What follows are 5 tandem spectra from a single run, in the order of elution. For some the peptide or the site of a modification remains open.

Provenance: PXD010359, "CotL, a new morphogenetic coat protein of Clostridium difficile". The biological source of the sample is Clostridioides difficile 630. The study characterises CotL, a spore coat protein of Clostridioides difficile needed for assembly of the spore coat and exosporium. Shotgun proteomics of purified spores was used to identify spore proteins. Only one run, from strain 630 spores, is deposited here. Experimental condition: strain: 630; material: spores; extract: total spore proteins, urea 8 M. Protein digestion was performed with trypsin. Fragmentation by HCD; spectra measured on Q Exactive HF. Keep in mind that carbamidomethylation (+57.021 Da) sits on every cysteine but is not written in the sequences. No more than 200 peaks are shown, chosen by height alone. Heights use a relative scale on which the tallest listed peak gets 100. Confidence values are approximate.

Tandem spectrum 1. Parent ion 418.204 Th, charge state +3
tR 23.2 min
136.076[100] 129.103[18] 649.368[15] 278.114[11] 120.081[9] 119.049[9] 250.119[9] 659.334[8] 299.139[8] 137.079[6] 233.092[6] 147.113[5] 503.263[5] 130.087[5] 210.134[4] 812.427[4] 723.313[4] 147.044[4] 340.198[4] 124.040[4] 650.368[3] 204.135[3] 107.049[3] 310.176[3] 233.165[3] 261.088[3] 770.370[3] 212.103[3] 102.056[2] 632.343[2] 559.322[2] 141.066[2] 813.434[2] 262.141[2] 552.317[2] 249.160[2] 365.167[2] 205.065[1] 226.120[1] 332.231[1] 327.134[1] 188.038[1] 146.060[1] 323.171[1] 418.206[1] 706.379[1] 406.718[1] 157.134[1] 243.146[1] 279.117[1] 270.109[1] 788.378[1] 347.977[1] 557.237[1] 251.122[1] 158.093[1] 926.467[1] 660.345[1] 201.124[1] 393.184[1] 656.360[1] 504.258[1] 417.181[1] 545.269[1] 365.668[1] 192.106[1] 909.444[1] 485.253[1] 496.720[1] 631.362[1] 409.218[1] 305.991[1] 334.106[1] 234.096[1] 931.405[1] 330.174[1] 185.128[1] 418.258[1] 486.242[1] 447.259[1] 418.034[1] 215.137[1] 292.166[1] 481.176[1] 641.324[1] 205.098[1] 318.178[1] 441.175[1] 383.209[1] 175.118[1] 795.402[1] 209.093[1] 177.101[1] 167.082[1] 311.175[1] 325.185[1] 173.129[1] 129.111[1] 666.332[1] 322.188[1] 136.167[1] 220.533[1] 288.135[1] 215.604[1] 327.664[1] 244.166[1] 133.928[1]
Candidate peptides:
#1 YYNYPNKYK 0.99
Share of listed intensity explained: 64%
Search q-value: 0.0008
Source protein: Spore coat protein CotA (cotA, Q186G8)
Neutral mass: 1251.590 Da
Peak annotations: {"136.076": "immonium Y", "129.103": "y1-H2O", "649.368": "y5", "278.114": "int YN", "250.119": "int YN-CO", "299.139": "a2", "137.079": "immonium Y 13C", "147.113": "y1", "503.263": "int YPNK", "130.087": "y1-NH3", "812.427": "y6", "340.198": "int PNK", "650.368": "y5 13C", "310.176": "y2", "212.103": "int PN", "632.343": "y5-NH3", "813.434": "y6 13C", "552.317": "y4", "327.134": "b2", "418.206": "prec 3+", "406.718": "y6 2+", "243.146": "int NK", "279.117": "int YN 13C", "251.122": "int YN-CO 13C", "926.467": "y7", "545.269": "y8 2+", "909.444": "y7-NH3", "292.166": "y2-H2O", "441.175": "b3", "795.402": "y6-NH3", "325.185": "y5 2+"}

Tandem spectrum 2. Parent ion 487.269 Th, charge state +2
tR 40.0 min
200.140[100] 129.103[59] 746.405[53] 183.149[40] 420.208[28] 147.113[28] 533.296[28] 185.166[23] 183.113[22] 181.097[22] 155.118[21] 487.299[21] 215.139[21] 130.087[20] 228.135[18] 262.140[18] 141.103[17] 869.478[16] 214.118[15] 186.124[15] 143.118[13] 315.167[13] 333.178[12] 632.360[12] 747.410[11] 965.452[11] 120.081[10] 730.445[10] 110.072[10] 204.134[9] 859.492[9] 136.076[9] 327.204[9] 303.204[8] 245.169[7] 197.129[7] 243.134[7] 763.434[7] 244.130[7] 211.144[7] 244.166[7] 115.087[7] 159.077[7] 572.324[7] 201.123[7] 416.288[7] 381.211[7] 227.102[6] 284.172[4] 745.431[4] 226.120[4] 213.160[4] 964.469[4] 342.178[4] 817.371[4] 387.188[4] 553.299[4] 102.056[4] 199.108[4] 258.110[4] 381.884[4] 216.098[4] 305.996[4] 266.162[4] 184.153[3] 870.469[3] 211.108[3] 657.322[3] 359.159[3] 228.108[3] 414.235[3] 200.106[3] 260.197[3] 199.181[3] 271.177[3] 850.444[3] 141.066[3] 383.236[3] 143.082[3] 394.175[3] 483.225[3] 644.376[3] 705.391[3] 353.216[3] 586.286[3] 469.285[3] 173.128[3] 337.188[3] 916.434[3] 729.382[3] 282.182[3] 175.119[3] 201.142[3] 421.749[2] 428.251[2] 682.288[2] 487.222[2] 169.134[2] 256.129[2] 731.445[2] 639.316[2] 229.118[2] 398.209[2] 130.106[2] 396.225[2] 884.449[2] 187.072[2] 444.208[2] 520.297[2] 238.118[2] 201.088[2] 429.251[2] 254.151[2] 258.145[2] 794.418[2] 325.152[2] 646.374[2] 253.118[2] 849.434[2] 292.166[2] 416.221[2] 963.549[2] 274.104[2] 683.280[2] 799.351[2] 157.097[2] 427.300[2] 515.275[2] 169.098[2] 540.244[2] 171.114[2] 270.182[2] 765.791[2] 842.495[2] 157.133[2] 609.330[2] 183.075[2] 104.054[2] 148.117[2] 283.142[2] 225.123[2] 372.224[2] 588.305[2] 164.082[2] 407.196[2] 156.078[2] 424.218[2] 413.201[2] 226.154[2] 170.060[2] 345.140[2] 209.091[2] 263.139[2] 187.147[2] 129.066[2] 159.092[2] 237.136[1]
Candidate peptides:
#1 NINVLSADK 0.99
Share of listed intensity explained: 41%
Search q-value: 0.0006
Source protein: DUF2268 domain-containing protein (CD630_36170, Q181L7)
Neutral mass: 972.523 Da
Peak annotations: {"200.140": "a2", "129.103": "y1-H2O", "746.405": "y7", "420.208": "y4", "147.113": "y1", "533.296": "y5", "130.087": "y1-NH3", "228.135": "b2", "262.140": "y2", "315.167": "y3-H2O", "333.178": "y3", "632.360": "y6", "747.410": "y7 13C", "859.492": "y8", "327.204": "int INV", "244.130": "y2-H2O", "342.178": "b3", "387.188": "int LSAD", "211.108": "b2-NH3", "414.235": "int NVLS", "729.382": "y7-NH3", "201.142": "a2 13C", "130.106": "y1-H2O 13C", "258.145": "y5-H2O 2+", "325.152": "b3-NH3", "274.104": "int SAD", "148.117": "y1 13C", "424.218": "b4-NH3"}

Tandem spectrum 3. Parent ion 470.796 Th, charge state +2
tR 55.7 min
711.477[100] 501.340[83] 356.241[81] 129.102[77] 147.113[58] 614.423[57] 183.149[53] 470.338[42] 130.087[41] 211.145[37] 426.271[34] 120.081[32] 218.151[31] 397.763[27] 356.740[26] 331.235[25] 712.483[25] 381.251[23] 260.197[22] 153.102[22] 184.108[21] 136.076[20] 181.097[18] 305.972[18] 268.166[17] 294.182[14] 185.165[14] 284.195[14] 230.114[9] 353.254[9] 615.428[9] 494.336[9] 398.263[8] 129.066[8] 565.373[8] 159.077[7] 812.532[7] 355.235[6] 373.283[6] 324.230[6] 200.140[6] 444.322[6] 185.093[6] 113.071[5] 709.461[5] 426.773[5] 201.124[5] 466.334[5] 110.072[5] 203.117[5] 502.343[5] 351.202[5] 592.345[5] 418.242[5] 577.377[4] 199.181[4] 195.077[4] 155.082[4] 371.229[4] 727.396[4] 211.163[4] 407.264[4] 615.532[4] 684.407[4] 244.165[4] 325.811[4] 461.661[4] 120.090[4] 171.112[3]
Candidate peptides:
#1 AGTPIGILAK 0.99
Share of listed intensity explained: 73%
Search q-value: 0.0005
Source protein: Uncharacterized protein (CD630_16420, Q186J5)
Neutral mass: 939.577 Da
Peak annotations: {"711.477": "y7", "501.340": "y5", "356.241": "y7 2+", "129.102": "y1-H2O", "147.113": "y1", "614.423": "y6", "183.149": "int PI-CO", "130.087": "y1-NH3", "211.145": "int PI", "426.271": "y9-H2O 2+", "218.151": "y2", "397.763": "y8-H2O 2+", "356.740": "y7 2+ 13C", "331.235": "y3", "712.483": "y7 13C", "381.251": "int PIGI", "268.166": "int PIG", "284.195": "int IGI", "230.114": "b3", "615.428": "y6 13C", "494.336": "int PIGIL", "398.263": "y8-H2O 2+ 13C", "129.066": "b2", "565.373": "int PIGILA", "159.077": "int GT", "812.532": "y8", "355.235": "int GILA", "200.140": "y2-H2O", "444.322": "y4", "426.773": "y9-H2O 2+ 13C", "201.124": "y2-NH3", "502.343": "y5 13C", "592.345": "b7-H2O", "171.112": "int IG"}

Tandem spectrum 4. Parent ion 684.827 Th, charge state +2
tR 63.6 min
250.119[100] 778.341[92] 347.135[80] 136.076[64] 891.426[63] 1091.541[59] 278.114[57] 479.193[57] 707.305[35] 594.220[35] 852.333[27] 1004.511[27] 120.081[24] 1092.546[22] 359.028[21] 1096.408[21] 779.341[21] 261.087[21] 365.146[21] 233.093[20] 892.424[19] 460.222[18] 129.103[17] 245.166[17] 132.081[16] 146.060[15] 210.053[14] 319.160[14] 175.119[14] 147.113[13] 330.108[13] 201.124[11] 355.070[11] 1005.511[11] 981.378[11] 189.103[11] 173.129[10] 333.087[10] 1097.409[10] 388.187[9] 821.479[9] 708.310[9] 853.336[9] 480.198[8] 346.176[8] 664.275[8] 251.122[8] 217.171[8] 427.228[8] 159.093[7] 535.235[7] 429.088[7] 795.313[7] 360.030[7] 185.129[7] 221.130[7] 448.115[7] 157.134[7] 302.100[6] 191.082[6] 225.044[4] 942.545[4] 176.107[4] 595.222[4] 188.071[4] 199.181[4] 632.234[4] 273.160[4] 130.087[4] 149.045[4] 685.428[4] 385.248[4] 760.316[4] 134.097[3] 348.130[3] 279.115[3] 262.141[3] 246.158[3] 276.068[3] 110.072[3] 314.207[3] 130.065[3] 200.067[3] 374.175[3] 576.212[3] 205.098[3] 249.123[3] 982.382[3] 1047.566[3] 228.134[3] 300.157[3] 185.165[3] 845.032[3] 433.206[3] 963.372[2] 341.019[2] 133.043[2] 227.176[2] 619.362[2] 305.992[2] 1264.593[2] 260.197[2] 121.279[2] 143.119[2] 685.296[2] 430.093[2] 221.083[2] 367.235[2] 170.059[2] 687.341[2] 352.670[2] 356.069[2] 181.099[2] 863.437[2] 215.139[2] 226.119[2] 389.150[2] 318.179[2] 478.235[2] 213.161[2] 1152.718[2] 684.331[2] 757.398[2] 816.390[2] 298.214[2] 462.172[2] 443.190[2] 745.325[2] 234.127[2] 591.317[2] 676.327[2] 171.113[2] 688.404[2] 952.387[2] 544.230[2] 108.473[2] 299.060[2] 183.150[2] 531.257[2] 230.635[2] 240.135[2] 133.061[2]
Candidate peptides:
#1 NYSLIALDCGDK 0.50
#2 NYSIIALDCGDK 0.50
Leucine and isoleucine cannot be told apart here.
Neutral mass: 1367.639 Da
Peak annotations for the leading candidate: {"250.119": "a2", "778.341": "y7", "347.135": "b3-H2O", "136.076": "immonium Y", "891.426": "y8", "1091.541": "y10", "278.114": "b2", "479.193": "y4", "707.305": "y6", "594.220": "y5", "1004.511": "y9", "1092.546": "y10 13C", "779.341": "y7 13C", "261.087": "b2-NH3", "365.146": "b3", "892.424": "y8 13C", "460.222": "b4-H2O", "129.103": "y1-H2O", "319.160": "y3", "147.113": "y1", "201.124": "int SL", "1005.511": "y9 13C", "173.129": "int SL-CO", "333.087": "int DCG", "708.310": "y6 13C", "480.198": "y4 13C", "251.122": "a2 13C", "185.129": "int IA", "448.115": "int DCGD", "157.134": "int IA-CO", "595.222": "y5 13C", "199.181": "int LI-CO", "130.087": "y1-NH3", "385.248": "int SLIA", "279.115": "b2 13C", "262.141": "y2", "276.068": "int DC", "314.207": "int SLI", "576.212": "y5-H2O", "300.157": "int ALD", "133.043": "immonium C(cam)", "227.176": "int LI", "389.150": "int LDC", "478.235": "b4", "298.214": "int LIA", "462.172": "y4-NH3", "591.317": "b5"}

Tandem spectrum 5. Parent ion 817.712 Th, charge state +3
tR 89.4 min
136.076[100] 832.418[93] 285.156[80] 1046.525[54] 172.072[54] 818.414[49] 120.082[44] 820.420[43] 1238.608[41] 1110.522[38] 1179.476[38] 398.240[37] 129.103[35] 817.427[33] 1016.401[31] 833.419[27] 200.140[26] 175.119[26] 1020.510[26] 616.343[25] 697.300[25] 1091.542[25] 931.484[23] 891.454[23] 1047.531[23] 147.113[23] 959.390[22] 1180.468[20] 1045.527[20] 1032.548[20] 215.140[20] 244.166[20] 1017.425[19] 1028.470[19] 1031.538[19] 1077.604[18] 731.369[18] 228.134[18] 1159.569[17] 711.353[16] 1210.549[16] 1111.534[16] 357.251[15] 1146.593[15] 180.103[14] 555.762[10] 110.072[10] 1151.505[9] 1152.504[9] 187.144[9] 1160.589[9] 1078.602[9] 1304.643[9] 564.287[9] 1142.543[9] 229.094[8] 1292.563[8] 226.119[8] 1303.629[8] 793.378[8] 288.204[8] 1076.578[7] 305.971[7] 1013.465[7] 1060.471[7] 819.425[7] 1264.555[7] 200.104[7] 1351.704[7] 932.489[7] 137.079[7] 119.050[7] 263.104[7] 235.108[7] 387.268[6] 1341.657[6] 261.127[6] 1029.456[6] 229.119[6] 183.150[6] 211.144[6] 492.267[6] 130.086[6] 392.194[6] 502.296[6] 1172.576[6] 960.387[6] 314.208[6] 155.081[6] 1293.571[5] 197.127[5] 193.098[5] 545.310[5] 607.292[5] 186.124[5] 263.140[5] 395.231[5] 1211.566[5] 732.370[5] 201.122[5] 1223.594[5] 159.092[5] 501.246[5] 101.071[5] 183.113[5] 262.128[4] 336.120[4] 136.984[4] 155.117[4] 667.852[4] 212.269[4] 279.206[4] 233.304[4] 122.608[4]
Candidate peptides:
#1 YRDFDFDGYLNNVTDNDVLR 0.99
Share of listed intensity explained: 32%
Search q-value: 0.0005
Source protein: Thiamine biosynthesis protein ThiH (thiH, Q186R5)
Neutral mass: 2450.114 Da
Peak annotations: {"136.076": "immonium Y", "832.418": "y7", "120.082": "immonium F", "1179.476": "b9", "1016.401": "b8", "833.419": "y7 13C", "175.119": "y1", "616.343": "y5", "697.300": "b5", "931.484": "y8", "959.390": "b7", "1045.527": "y9", "731.369": "y6", "1159.569": "y10", "1142.543": "y10-NH3", "1292.563": "b10", "288.204": "y2", "932.489": "y8 13C", "137.079": "immonium Y 13C", "387.268": "y3", "502.296": "y4", "960.387": "b7 13C", "1293.571": "b10 13C", "732.370": "y6 13C", "336.120": "int DGY"}